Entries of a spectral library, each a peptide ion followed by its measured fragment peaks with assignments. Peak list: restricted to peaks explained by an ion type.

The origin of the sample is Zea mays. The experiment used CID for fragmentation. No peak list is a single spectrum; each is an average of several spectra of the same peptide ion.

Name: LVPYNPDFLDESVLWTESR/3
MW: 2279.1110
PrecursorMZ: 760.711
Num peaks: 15
262.1484 21 y2
391.1909 15 y3
492.2365 47 y4
587.2397 14 int PYNPD
588.2584 14 int PDFLD
660.3004 8 y5-H2O
678.3144 100 y5
717.2954 9 int PDFLDE
734.3099 17 int PYNPDF
791.3966 82 y6
847.3925 16 y14^2
890.4635 19 y7
977.4968 16 y8
1221.5670 9 y10
1372.6217 7 b12-H2O
Confidence in the match: 99%

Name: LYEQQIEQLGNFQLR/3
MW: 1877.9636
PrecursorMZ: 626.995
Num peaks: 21
406.1906 7 b3
416.2534 8 y3
534.2464 9 b4
549.2246 6 int YEQQ
563.3202 16 y4
645.2785 8 b5-NH3
662.3050 34 b5
677.3626 25 y5
717.3553 9 y6-NH3
734.3842 100 y6
758.3665 6 b6-NH3
775.3883 22 b6
830.4437 6 y7-NH3
847.4666 36 y7
904.4292 11 b7
905.4345 12 b7 13C
958.5009 7 y8-NH3
975.5230 18 y8
1032.4911 7 b8
1087.5460 5 y9-NH3
1104.5687 9 y9
Confidence in the match: 99%

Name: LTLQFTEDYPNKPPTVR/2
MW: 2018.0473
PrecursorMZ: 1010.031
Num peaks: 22
310.2072 7 b3-H2O
456.2748 16 b4
472.2799 10 y4
569.3315 100 y5
603.3391 13 b5
686.3789 8 b6-H2O
697.4264 12 y6
704.3881 11 b6
833.4248 7 b7
846.4089 19 y14^2
902.9509 15 y15^2
908.5181 56 y8
948.4544 28 b8
953.4737 9 y16^2
1001.0113 17 prec-H2O^2
1071.5819 28 y9
1111.5186 12 b9
1186.6086 12 y10
1315.6465 9 y11
1416.7001 8 y12
1417.6942 8 y12 13C
1450.7098 7 b12
Confidence in the match: 99%

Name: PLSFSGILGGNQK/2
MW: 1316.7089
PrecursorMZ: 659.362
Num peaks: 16
298.1697 21 b3
427.2296 13 b4-H2O
445.2395 11 b4
446.2344 14 y4
503.2497 41 y5
532.2699 15 b5
616.3322 64 y6
650.3502 25 prec-H2O^2
674.3718 12 a7
702.3712 22 b7
729.4185 19 y7
786.4350 55 y8
873.4653 76 y9
1020.5371 40 y10
1107.5656 100 y11
1220.6469 19 y12
Confidence in the match: 99%